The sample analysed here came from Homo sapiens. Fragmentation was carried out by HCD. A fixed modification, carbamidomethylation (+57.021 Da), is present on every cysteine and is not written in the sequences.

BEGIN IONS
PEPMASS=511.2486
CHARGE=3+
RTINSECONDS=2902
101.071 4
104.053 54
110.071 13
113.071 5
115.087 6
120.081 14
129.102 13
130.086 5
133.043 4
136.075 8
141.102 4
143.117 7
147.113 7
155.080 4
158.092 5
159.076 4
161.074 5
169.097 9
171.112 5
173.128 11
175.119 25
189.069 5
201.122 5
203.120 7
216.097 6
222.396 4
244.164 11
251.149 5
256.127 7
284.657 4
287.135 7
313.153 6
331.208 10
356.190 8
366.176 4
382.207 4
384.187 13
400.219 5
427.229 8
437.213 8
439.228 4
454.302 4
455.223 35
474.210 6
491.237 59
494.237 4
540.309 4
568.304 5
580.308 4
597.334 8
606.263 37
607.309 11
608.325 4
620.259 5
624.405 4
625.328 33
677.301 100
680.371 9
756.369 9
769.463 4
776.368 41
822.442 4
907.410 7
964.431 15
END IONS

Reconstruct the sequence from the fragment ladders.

The 3+ precursor at m/z 511.2486 corresponds to a neutral mass of 1530.724 Da.

We read the y series from the C-terminus, starting from water plus a proton (19.018):
y1 175.119: +156.101 = R
y ion 331.208: +156.089 = a gap that could be R, or G + V
y ion 491.237: +160.029 = C(+57.02)
y ion 606.263: +115.026 = D
y ion 677.301: +71.038 = A
y ion 776.368: +99.067 = V
y ion 907.410: +131.042 = M
y ion 964.431: +57.021 = G
What remains between the final y ion and the whole peptide (MH+)? 567.30 = a gap (residues unknown)

Reading from the N-terminal end, the b series starts at a proton (1.007):
b2 169.097: +168.090 = a gap that could be A + P
b3 256.127: +87.030 = S
b4 313.153: +57.026 = G
b5 384.187: +71.034 = A
b6 455.223: +71.036 = A
b7 568.304: +113.081 = L/I
b8 625.328: +57.024 = G
b9 756.369: +131.041 = M

Putting the steps together: <168.090>SGAALGMVADC<156.089>R. This is not a full sequence. L = Leu or Ile.

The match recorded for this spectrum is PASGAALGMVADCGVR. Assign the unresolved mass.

PA weighs 168.090, for the gap of 168.090.
GV weighs 156.090, for the gap of 156.089.
Its calculated mass is 1530.728 Da, and the precursor gives 1530.724.

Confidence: 99%
Fragment assignments:
| m/z | ion |
|---|---|
| 104.053 | immonium M |
| 133.043 | immonium C(cam) |
| 141.102 | a2 |
| 143.117 | int LG-28 |
| 158.092 | y1-17 |
| 159.076 | int AS |
| 161.074 | int GM-28 |
| 169.097 | b2 |
| 171.112 | int LG |
| 175.119 | y1 |
| 189.069 | int GM |
| 216.097 | int ASG |
| 256.127 | b3 |
| 287.135 | int ASGA |
| 313.153 | b4 |
| 331.208 | y3 |
| 356.190 | a5 |
| 366.176 | b5-18 |
| 384.187 | b5 |
| 427.229 | a6 |
| 437.213 | b6-18 |
| 455.223 | b6 |
| 474.210 | y4-17 |
| 491.237 | y4 |
| 540.309 | a7 |
| 568.304 | b7 |
| 597.334 | a8 |
| 606.263 | y5 |
| 625.328 | b8 |
| 677.301 | y6 |
| 756.369 | b9 |
| 776.368 | y7 |
| 907.410 | y8 |
| 964.431 | y9 |